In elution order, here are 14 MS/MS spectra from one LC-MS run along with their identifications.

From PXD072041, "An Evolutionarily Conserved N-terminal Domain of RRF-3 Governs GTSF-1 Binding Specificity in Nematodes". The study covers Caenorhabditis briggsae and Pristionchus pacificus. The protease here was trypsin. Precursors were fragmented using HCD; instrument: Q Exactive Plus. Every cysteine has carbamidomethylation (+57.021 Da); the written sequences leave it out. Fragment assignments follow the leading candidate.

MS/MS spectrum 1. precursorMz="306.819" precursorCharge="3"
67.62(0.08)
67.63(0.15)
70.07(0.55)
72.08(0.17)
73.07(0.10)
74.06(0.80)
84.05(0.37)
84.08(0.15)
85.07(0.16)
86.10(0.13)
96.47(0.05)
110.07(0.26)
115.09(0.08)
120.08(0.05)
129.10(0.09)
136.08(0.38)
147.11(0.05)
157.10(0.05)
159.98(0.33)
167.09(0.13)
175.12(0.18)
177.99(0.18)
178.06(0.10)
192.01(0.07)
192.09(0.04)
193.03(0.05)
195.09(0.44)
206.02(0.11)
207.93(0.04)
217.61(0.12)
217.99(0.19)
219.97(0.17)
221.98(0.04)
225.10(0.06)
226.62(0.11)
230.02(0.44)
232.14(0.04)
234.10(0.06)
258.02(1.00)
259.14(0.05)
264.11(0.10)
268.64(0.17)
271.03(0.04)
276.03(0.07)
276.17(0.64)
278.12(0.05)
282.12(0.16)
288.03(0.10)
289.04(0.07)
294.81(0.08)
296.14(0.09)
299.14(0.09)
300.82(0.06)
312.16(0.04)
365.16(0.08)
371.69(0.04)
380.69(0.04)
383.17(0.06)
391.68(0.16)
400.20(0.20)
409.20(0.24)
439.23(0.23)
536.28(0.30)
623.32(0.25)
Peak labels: 175.12 (y1+ +R), 276.17 (y2+ +T), 439.23 (y3+ +Y), 536.28 (y4+ +P), 268.64 (y4++), 623.32 (y5+ +S), 312.16 (y5++), 380.69 (y6++ +H), 409.20 (y7++ +G), 296.14 (b3+ +TGH), 383.17 (b4+ +S), 192.09 (b4++), 259.14 (y2-NH3+), 371.69 (y6-H2O++), 400.20 (y7-H2O++), 278.12 (b3-H2O+), 365.16 (b4-H2O+), 74.06 (a1+), 300.82 (precursor-H2O+++), 167.09 (GH-CO internal), 195.09 (GH internal), 225.10 (HS internal), 264.11 (GHS-H2O internal), 282.12 (GHS internal), 70.07 (imm(P)), 110.07 (imm(H)), 136.08 (imm(Y))
Candidates: {"TGHSPYTR": "99%"}

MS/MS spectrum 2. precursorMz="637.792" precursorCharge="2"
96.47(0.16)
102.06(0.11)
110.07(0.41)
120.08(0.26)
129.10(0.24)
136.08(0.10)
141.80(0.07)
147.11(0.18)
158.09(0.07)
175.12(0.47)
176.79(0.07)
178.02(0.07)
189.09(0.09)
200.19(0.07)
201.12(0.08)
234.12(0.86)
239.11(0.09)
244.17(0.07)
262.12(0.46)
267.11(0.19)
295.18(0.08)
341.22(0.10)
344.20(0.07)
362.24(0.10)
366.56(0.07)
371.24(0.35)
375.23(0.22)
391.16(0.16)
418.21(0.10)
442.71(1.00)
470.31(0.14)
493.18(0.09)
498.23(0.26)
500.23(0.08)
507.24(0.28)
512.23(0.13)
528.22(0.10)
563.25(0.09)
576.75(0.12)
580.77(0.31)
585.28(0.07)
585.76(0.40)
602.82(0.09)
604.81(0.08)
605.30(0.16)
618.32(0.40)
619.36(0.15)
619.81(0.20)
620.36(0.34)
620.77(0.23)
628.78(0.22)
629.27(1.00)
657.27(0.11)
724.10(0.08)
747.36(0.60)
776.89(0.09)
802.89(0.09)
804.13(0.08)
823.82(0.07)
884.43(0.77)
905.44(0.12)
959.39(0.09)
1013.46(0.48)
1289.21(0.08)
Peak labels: 175.12 (y1+ +R), 375.23 (y3+ +SL), 618.32 (y5+ +NE), 747.36 (y6+ +E), 884.43 (y7+ +H), 442.71 (y7++), 1013.46 (y8+ +E), 507.24 (y8++), 580.77 (y9++ +F), 262.12 (b2+ +NF), 391.16 (b3+ +E), 528.22 (b4+ +H), 657.27 (b5+ +E), 158.09 (y1-NH3+), 498.23 (y8-H2O++), 234.12 (a2+), 628.78 (precursor-H2O++), 629.27 (precursor-NH3++), 201.12 (SL internal), 239.11 (EH-CO internal), 267.11 (EH internal), 102.06 (imm(E)), 110.07 (imm(H)), 120.08 (imm(F))
Candidates: {"NFEHENESLR": "99%"}

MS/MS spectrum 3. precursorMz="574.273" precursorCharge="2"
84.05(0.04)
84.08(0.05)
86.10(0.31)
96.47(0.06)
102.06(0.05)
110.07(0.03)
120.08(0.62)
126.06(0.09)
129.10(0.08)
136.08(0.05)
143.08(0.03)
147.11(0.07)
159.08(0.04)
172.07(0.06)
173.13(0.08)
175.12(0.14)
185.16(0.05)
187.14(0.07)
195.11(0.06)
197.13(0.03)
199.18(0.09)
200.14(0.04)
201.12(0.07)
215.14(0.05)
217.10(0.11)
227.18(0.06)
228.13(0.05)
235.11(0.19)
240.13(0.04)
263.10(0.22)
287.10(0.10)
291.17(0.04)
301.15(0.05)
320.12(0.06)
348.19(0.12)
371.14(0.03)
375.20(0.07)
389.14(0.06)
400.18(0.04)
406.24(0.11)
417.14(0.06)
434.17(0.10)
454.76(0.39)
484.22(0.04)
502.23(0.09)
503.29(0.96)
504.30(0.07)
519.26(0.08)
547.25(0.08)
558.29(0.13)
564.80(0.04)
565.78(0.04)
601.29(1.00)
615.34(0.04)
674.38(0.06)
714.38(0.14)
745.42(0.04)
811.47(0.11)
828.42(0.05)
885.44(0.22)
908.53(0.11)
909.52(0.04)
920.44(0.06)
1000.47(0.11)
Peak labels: 175.12 (y1+ +R), 375.20 (y3+ +AE), 601.29 (y5+ +PE), 301.15 (y5++), 714.38 (y6+ +L), 828.42 (y7+ +N), 885.44 (y8+ +G), 1000.47 (y9+ +D), 263.10 (b2+ +FD), 320.12 (b3+ +G), 434.17 (b4+ +N), 547.25 (b5+ +L), 417.14 (b4-NH3+), 235.11 (a2+), 519.26 (a5+), 172.07 (GN internal), 200.14 (NL-CO internal), 228.13 (NL internal), 287.10 (DGN internal), 400.18 (DGNL internal), 84.05 (imm(E-H2O)), 86.10 (imm(L/I)), 102.06 (imm(E)), 120.08 (imm(F))
Candidates: {"FDGNLPEAER": "99%"}

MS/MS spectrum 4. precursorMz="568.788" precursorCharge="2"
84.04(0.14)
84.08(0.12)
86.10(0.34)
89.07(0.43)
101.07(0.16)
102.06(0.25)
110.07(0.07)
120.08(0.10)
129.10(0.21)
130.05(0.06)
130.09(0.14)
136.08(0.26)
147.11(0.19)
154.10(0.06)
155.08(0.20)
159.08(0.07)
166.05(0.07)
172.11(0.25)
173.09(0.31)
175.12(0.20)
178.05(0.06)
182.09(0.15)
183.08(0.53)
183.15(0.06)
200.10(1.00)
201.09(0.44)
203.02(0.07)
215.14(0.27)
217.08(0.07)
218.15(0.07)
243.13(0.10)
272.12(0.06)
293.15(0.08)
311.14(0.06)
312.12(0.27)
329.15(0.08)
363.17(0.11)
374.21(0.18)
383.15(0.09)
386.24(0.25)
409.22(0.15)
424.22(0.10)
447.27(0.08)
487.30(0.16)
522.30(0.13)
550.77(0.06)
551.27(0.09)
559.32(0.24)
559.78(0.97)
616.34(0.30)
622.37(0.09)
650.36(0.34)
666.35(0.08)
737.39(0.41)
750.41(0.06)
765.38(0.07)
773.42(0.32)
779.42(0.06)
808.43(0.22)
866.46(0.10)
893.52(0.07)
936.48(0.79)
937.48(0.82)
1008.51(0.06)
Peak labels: 175.12 (y1+ +R), 409.22 (y3+ +SF), 522.30 (y4+ +L), 650.36 (y6+ +GA), 737.39 (y7+ +S), 808.43 (y8+ +A), 937.48 (y9+ +E), 1008.51 (y10+ +A), 200.10 (b2+ +QA), 329.15 (b3+ +E), 182.09 (b2-H2O+), 183.08 (b2-NH3+), 311.14 (b3-H2O+), 312.12 (b3-NH3+), 383.15 (b4-NH3+), 101.07 (a1+), 172.11 (a2+), 559.78 (precursor-H2O++), 159.08 (AS internal), 173.09 (AE-CO internal), 201.09 (AE internal), 272.12 (AEA internal), 84.04 (imm(E-H2O)), 86.10 (imm(L/I)), 102.06 (imm(E)), 120.08 (imm(F))
Candidates: {"QAEASGALSFR": "99%"}

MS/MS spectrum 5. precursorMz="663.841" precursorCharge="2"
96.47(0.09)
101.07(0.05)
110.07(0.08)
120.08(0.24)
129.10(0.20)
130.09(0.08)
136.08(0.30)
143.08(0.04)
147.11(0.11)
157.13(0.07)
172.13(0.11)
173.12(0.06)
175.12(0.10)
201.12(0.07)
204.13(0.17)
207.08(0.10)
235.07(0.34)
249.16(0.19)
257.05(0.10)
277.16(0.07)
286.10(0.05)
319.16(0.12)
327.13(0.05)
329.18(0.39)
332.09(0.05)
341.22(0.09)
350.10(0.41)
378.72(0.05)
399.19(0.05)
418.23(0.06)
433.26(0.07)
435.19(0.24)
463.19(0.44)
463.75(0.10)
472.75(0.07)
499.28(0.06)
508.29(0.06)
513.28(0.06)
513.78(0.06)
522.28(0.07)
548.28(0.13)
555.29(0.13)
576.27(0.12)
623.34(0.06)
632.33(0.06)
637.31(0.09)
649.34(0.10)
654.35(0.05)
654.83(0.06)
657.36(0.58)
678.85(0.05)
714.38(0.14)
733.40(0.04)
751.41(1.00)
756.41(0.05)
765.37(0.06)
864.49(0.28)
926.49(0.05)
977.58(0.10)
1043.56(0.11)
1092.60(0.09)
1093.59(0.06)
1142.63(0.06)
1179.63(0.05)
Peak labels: 147.11 (y1+ +K), 204.13 (y2+ +G), 319.16 (y3+ +D), 418.23 (y4+ +V), 555.29 (y5+ +H), 751.41 (y7+ +PV), 864.49 (y8+ +I), 977.58 (y9+ +I), 1092.60 (y10+ +D), 1179.63 (y11+ +S), 235.07 (b2+ +M(ox)S), 350.10 (b3+ +D), 463.19 (b4+ +I), 576.27 (b5+ +I), 129.10 (y1-H2O+), 130.09 (y1-NH3+), 733.40 (y7-H2O+), 286.10 (b3-CH4SO+), 332.09 (b3-H2O+), 399.19 (b4-CH4SO+), 207.08 (a2+), 435.19 (a4+), 548.28 (a5+), 654.83 (precursor-H2O++), 433.26 (PVHV internal), 110.07 (imm(H))
Candidates: {"M(ox)SDIIPVHVDGK": "99%"}

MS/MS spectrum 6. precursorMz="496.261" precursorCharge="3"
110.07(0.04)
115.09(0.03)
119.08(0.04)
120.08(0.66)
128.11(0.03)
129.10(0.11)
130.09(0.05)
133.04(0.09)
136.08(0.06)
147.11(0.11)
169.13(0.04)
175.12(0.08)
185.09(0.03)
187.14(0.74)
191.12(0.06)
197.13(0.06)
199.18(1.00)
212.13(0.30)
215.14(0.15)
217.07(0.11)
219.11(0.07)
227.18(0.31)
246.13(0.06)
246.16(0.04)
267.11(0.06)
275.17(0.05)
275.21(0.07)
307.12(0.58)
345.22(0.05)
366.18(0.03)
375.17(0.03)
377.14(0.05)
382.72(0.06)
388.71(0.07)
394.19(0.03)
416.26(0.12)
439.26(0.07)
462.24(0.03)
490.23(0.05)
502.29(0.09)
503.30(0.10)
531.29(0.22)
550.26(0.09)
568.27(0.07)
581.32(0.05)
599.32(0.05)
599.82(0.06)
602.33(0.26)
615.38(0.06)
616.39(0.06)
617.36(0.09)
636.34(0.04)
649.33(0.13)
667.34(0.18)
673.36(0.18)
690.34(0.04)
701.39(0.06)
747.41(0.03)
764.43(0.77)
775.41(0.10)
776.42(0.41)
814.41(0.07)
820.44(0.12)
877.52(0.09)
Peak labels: 175.12 (y1+ +R), 246.16 (y2+ +A), 345.22 (y3+ +V), 416.26 (y4+ +A), 531.29 (y5+ +D), 602.33 (y6+ +A), 673.36 (y7+ +A), 820.44 (y8+ +F), 267.11 (b2+ +HE), 366.18 (b3+ +V), 568.27 (b5+ +TT), 667.34 (b6+ +V), 814.41 (b7+ +F), 550.26 (b5-H2O+), 649.33 (b6-H2O+), 110.07 (imm(H)), 120.08 (imm(F))
Candidates: {"HEVTTVFAADAVAR": "99%"}

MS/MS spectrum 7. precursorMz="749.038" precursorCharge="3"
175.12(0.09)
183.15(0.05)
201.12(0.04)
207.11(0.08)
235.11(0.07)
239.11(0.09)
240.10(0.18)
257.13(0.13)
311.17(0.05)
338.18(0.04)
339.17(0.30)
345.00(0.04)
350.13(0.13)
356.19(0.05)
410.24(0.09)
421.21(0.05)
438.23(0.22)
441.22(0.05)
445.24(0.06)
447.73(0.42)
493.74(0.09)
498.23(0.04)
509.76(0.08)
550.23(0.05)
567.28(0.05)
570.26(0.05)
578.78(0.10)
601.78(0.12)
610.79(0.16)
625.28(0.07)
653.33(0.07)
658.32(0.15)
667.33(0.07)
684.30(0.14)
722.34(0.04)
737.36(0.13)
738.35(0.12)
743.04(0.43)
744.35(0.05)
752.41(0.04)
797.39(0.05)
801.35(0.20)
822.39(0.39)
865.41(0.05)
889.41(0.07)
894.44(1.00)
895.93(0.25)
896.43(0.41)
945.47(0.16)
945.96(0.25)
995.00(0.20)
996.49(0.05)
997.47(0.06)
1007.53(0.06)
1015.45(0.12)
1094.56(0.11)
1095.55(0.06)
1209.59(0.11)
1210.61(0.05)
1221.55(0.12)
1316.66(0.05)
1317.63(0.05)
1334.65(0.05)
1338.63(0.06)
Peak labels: 175.12 (y1+ +R), 441.22 (y3+ +HE), 570.26 (y4+ +E), 684.30 (y5+ +N), 797.39 (y6+ +I), 894.44 (y7+ +P), 447.73 (y7++), 1007.53 (y8+ +I), 1094.56 (y9+ +S), 1209.59 (y10+ +D), 1338.63 (y11+ +E), 738.35 (y12++ +H), 822.39 (y14++ +PA), 895.93 (y15++ +F), 945.47 (y16++ +V), 995.00 (y17++ +V), 257.13 (b2+ +QQ), 356.19 (b3+ +V), 239.11 (b2-H2O+), 240.10 (b2-NH3+), 338.18 (b3-H2O+), 339.17 (b3-NH3+), 438.23 (b4-NH3+), 752.41 (b7-H2O+), 445.24 (b8-H2O++), 509.76 (b9-H2O++), 567.28 (b10-H2O++), 1221.55 (b11-NH3+), 610.79 (b11-H2O++), 1334.65 (b12-NH3+), 667.33 (b12-H2O++), 743.04 (precursor-H2O+++), 201.12 (SI internal), 550.23 (PAHED internal), 896.43 (y15++ iso1), 945.96 (y16++ iso1)
Candidates: {"QQVVFPAHEDSIPINEHER": "99%"}

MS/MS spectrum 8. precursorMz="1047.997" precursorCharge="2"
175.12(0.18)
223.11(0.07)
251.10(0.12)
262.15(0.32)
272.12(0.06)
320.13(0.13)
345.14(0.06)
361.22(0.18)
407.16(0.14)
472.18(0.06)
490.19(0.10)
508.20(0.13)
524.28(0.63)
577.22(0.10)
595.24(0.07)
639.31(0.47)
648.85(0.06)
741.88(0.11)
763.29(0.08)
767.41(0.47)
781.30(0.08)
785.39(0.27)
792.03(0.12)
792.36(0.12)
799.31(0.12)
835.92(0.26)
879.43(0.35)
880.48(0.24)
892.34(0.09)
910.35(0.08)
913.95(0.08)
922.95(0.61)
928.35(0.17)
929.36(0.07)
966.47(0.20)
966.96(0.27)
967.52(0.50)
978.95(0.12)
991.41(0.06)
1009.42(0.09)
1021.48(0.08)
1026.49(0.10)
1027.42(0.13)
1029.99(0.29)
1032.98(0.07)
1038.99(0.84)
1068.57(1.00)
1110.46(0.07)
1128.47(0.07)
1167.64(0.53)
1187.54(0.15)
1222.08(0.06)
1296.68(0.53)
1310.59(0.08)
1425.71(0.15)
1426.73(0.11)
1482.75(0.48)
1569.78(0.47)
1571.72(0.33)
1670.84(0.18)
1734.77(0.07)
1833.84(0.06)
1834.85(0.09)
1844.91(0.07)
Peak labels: 175.12 (y1+ +R), 262.15 (y2+ +S), 361.22 (y3+ +V), 524.28 (y4+ +Y), 639.31 (y5+ +D), 767.41 (y6+ +K), 880.48 (y7+ +L), 967.52 (y8+ +S), 1068.57 (y9+ +T), 1167.64 (y10+ +V), 1296.68 (y11+ +E), 648.85 (y11++), 1425.71 (y12+ +E), 1482.75 (y13+ +G), 741.88 (y13++), 1569.78 (y14+ +S), 785.39 (y14++), 1670.84 (y15+ +T), 835.92 (y15++), 879.43 (y16++ +S), 922.95 (y17++ +S), 966.47 (y18++ +S), 251.10 (b2+ +YS), 799.31 (b8+), 928.35 (b9+ +E), 1027.42 (b10+ +V), 1128.47 (b11+ +T), 1571.72 (b15+), 1734.77 (b16+ +Y), 1833.84 (b17+ +V), 913.95 (y17-H2O++), 320.13 (b3-H2O+), 407.16 (b4-H2O+), 508.20 (b5-H2O+), 595.24 (b6-H2O+), 781.30 (b8-H2O+), 910.35 (b9-H2O+), 1009.42 (b10-H2O+), 1110.46 (b11-H2O+), 1310.59 (b13-H2O+), 223.11 (a2+), 1038.99 (precursor-H2O++), 966.96 (y18++ iso1), 1834.85 (b17+ iso1)
Candidates: {"YSSSTSGEEVTSLKDYVSR": "99%"}

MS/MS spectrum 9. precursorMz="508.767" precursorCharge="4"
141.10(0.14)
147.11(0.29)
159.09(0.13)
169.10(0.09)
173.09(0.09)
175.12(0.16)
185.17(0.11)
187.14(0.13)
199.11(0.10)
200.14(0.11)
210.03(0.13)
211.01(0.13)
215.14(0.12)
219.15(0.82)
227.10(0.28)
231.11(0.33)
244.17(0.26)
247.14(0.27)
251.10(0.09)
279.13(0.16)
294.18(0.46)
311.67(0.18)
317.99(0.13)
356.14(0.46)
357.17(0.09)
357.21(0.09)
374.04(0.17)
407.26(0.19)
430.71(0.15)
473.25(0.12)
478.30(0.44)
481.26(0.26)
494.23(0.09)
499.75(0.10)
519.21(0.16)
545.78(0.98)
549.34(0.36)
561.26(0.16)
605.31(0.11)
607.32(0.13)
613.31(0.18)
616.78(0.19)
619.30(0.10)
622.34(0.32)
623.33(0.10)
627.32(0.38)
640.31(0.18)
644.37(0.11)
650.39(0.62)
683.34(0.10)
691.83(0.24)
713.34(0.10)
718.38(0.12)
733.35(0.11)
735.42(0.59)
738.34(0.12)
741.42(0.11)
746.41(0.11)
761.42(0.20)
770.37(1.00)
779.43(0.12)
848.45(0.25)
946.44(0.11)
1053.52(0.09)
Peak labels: 147.11 (y1+ +K), 294.18 (y2+ +F), 407.26 (y3+ +L), 478.30 (y4+ +A), 549.34 (y5+ +A), 650.39 (y6+ +T), 779.43 (y7+ +E), 622.34 (b6+), 311.67 (b6++), 735.42 (b7+ +I), 481.26 (b9++ +PE), 545.78 (b10++ +E), 627.32 (b11++ +Y), 691.83 (b12++ +E), 761.42 (y7-H2O+), 1053.52 (y9-H2O+), 640.31 (y11-H2O++), 605.31 (b6-NH3+), 718.38 (b7-NH3+), 733.35 (b13-H2O++), 141.10 (PA-CO internal), 169.10 (PA internal), 173.09 (TA internal), 199.11 (PE-CO internal), 227.10 (PE internal), 356.14 (PEE internal), 357.21 (TAAL internal), 494.23 (PASTH internal), 519.21 (PEEY internal), 607.32 (PASTHI internal)
Candidates: {"KPASTHIPEEYETAALFK": "99%"}

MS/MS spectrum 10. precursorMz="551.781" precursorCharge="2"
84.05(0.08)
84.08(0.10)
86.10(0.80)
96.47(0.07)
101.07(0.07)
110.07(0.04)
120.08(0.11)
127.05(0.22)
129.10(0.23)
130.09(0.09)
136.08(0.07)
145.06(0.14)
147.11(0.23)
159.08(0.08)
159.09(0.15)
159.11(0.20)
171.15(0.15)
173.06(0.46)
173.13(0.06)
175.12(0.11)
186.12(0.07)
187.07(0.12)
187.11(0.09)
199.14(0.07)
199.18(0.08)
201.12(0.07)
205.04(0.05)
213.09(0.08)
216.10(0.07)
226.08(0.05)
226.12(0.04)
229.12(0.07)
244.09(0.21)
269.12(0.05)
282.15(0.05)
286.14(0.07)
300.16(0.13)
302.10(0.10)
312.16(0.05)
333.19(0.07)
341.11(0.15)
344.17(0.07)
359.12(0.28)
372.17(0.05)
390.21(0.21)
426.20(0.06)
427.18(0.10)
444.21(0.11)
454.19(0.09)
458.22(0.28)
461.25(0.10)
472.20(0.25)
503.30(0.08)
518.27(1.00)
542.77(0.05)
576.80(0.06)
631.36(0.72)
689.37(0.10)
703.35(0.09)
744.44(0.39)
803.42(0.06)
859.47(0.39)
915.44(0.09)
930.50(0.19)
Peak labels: 147.11 (y1+ +K), 333.19 (y2+ +W), 390.21 (y3+ +G), 461.25 (y4+ +A), 518.27 (y5+ +G), 631.36 (y6+ +I), 744.44 (y7+ +L), 859.47 (y8+ +D), 930.50 (y9+ +A), 173.06 (b2+ +GD), 244.09 (b3+ +A), 359.12 (b4+ +D), 472.20 (b5+ +L), 129.10 (y1-H2O+), 130.09 (y1-NH3+), 226.08 (b3-H2O+), 341.11 (b4-H2O+), 454.19 (b5-H2O+), 145.06 (a2+), 216.10 (a3+), 444.21 (a5+), 542.77 (precursor-H2O++), 159.08 (DA-CO internal), 187.07 (DA internal), 201.12 (DL-CO internal), 229.12 (DL internal), 300.16 (ADL internal), 302.10 (DAD internal), 372.17 (GAGW internal), 84.08 (imm(K-NH3)), 86.10 (imm(L/I)), 159.09 (imm(W))
Candidates: {"GDADLIGAGWK": "99%"}

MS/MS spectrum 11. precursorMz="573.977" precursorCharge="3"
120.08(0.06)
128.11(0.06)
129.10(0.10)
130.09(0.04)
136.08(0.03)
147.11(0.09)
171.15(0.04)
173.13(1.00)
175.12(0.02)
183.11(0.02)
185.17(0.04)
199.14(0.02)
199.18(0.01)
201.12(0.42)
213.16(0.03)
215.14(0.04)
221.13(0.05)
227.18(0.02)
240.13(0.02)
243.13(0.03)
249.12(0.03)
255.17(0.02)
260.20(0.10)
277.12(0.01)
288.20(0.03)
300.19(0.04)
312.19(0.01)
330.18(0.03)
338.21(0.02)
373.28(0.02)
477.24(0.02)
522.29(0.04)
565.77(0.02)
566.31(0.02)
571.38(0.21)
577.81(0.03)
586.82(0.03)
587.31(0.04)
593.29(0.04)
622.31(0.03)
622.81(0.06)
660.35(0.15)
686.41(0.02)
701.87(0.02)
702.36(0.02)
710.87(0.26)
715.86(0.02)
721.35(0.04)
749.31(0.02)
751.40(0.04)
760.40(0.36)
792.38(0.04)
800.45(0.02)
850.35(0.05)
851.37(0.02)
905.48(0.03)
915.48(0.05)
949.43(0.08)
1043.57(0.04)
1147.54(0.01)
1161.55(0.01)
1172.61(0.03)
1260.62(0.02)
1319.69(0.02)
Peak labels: 147.11 (y1+ +K), 260.20 (y2+ +L), 373.28 (y3+ +I), 571.38 (y5+ +PT), 686.41 (y6+ +D), 800.45 (y7+ +N), 915.48 (y8+ +D), 1043.57 (y9+ +K), 522.29 (y9++), 1172.61 (y10+ +E), 586.82 (y10++), 1319.69 (y11+ +F), 660.35 (y11++), 710.87 (y12++ +T), 760.40 (y13++ +V), 201.12 (b2+ +SI), 300.19 (b3+ +V), 129.10 (y1-H2O+), 130.09 (y1-NH3+), 577.81 (y10-H2O++), 701.87 (y12-H2O++), 702.36 (y12-NH3++), 751.40 (y13-H2O++), 183.11 (b2-H2O+), 173.13 (a2+), 185.17 (IV-CO internal), 199.18 (IL-CO internal), 213.16 (IV internal), 215.14 (TI internal), 221.13 (TF-CO internal), 227.18 (IL internal), 249.12 (TF internal), 277.12 (FE internal), 312.19 (PTI internal), 477.24 (VTFE internal), 120.08 (imm(F))
Candidates: {"SIVTFEKDNDPTILK": "99%"}

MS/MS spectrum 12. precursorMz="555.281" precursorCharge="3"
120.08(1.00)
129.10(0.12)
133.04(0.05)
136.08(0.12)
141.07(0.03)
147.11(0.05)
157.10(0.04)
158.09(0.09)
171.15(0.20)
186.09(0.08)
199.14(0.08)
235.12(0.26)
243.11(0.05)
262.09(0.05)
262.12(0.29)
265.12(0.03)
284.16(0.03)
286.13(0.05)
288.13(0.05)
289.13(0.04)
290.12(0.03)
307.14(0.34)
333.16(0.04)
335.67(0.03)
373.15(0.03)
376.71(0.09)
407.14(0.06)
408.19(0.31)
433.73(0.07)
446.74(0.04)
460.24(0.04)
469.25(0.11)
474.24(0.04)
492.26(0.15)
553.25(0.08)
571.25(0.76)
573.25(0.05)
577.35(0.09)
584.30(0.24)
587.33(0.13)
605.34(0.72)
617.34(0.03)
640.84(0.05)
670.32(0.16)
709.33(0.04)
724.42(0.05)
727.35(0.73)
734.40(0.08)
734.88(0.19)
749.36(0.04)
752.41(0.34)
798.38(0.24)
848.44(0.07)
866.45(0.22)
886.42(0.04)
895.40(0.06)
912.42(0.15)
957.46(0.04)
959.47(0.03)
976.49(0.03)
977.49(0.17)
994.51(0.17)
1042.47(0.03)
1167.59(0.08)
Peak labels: 147.11 (y1+ +K), 307.14 (y2+ +C), 408.19 (y3+ +T), 571.25 (y4+ +Y), 286.13 (y4++), 670.32 (y5+ +V), 335.67 (y5++), 727.35 (y6+ +G), 798.38 (y7+ +A), 912.42 (y8+ +N), 235.12 (b2+ +HP), 492.26 (b5+ +SIG), 605.34 (b6+ +L), 752.41 (b7+ +F), 376.71 (b7++), 866.45 (b8+ +N), 433.73 (b8++), 469.25 (b9++ +A), 994.51 (b10+ +G), 129.10 (y1-H2O+), 289.13 (y2-H2O+), 290.12 (y2-NH3+), 553.25 (y4-H2O+), 709.33 (y6-H2O+), 895.40 (y8-NH3+), 1042.47 (y9-NH3+), 474.24 (b5-H2O+), 587.33 (b6-H2O+), 734.40 (b7-H2O+), 848.44 (b8-H2O+), 460.24 (b9-H2O++), 976.49 (b10-H2O+), 977.49 (b10-NH3+), 577.35 (a6+), 724.42 (a7+), 157.10 (GV internal), 158.09 (NA-CO internal), 186.09 (NA internal), 243.11 (NAG internal), 262.09 (TC internal), 262.12 (FN internal), 265.12 (YT internal), 333.16 (FNA internal), 120.08 (imm(F)), 133.04 (imm(C(cam))), 136.08 (imm(Y))
Candidates: {"HPSIGLFNAGVYTCK": "99%"}

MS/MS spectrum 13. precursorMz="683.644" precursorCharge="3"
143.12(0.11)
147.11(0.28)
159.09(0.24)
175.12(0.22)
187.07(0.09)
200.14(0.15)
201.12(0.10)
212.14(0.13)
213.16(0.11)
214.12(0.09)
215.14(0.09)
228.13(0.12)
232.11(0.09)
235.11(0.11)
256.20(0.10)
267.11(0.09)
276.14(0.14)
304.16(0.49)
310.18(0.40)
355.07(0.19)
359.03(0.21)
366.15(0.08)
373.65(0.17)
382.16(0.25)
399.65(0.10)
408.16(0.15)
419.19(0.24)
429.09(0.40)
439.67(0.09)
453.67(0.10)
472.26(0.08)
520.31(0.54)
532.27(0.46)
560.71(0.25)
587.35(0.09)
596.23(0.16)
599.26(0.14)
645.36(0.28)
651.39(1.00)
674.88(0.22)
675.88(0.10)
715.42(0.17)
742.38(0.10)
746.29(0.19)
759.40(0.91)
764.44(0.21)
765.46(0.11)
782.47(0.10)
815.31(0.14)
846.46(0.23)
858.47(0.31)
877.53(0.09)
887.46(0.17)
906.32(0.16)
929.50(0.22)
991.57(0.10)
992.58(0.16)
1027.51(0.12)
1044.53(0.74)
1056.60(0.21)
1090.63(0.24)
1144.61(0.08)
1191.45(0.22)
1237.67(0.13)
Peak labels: 175.12 (y1+ +R), 304.16 (y2+ +E), 419.19 (y3+ +D), 532.27 (y4+ +L), 645.36 (y5+ +I), 759.40 (y6+ +N), 858.47 (y7+ +V), 929.50 (y8+ +A), 1044.53 (y9+ +D), 267.11 (b2+ +EH), 599.26 (b5+ +FAN), 746.29 (b6+ +M(ox)), 373.65 (b6++), 906.32 (b7+ +C), 453.67 (b7++), 560.71 (b9++ +VD), 1191.45 (b10+ +A), 596.23 (b10++), 742.38 (y6-NH3+), 1027.51 (y9-NH3+), 187.07 (DA internal), 200.14 (NI-CO internal), 214.12 (VN internal), 228.13 (NI internal)
Candidates: {"EHFANM(ox)CVDAVNILDER": "98%"}

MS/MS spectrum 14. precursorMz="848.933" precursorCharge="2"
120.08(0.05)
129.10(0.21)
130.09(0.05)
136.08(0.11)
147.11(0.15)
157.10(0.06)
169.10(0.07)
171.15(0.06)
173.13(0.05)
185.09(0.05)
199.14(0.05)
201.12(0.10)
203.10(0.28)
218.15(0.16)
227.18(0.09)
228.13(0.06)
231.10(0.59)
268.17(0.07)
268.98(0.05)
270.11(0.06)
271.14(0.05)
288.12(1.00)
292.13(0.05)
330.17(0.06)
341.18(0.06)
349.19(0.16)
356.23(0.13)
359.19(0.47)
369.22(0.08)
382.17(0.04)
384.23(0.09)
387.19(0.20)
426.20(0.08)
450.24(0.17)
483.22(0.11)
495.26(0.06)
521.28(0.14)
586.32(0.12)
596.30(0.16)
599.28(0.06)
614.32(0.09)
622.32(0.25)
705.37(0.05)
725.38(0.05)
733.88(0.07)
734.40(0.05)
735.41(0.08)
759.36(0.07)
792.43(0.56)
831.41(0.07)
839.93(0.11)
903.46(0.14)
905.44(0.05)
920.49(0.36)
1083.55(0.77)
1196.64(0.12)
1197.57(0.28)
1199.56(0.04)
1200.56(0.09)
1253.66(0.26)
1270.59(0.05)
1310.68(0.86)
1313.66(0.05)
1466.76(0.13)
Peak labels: 147.11 (y1+ +K), 218.15 (y2+ +A), 349.19 (y3+ +M), 450.24 (y4+ +T), 521.28 (y5+ +A), 622.32 (y6+ +T), 735.41 (y7+ +L), 792.43 (y8+ +G), 920.49 (y9+ +Q), 1083.55 (y10+ +Y), 1196.64 (y11+ +L), 1253.66 (y12+ +G), 1310.68 (y13+ +G), 705.37 (y14++ +V), 1466.76 (y15+ +G), 733.88 (y15++), 231.10 (b2+ +TE), 288.12 (b3+ +G), 387.19 (b4+ +V), 614.32 (b7+ +GGL), 905.44 (b9+ +YQ), 129.10 (y1-H2O+), 130.09 (y1-NH3+), 201.12 (y2-NH3+), 903.46 (y9-NH3+), 270.11 (b3-H2O+), 426.20 (b5-H2O+), 483.22 (b6-H2O+), 596.30 (b7-H2O+), 759.36 (b8-H2O+), 203.10 (a2+), 359.19 (a4+), 586.32 (a7+), 839.93 (precursor-H2O++), 157.10 (GV internal), 228.13 (GGL internal), 271.14 (GVGG internal), 292.13 (YQ internal), 136.08 (imm(Y))
Candidates: {"TEGVGGLYQGLTATMAK": "99%"}